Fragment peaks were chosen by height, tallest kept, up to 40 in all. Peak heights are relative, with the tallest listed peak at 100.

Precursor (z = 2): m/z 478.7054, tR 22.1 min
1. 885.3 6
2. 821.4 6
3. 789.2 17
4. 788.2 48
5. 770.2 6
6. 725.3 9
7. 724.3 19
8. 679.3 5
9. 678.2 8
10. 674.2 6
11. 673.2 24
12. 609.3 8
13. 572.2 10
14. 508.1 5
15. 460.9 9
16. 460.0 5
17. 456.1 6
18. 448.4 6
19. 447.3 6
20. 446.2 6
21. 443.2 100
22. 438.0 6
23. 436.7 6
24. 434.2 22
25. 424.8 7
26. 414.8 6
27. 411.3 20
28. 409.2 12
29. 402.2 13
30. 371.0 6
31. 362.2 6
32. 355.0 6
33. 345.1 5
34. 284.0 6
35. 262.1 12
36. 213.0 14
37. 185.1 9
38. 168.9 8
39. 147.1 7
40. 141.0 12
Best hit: APDTYM[Oxidation]DK (0.99)
Mods: oxidation on M6
Precursor error: +0.6 ppm
Explained intensity: 56%
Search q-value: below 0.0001
Protein: Fructose-1,6-bisphosphatase (glpX, D6GTZ3)
Position in protein: 115-122
Order taken from the database: none
Peak labels:
mz,ion
141.0,a2
147.1,y1
262.1,y2
284.0,b3
409.2,y3
434.2,y7-H2O^2
443.2,y7^2
572.2,y4
673.2,y5
674.2,y5+i
788.2,y6
789.2,y6+i
885.3,y7

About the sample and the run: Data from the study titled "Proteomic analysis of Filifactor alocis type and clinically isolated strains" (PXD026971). Sample origin: Filifactor alocis. enzyme=trypsin. Spectra from Orbitrap Fusion, fragmentation method HCD. Fragment tolerance: 0.5 m/z.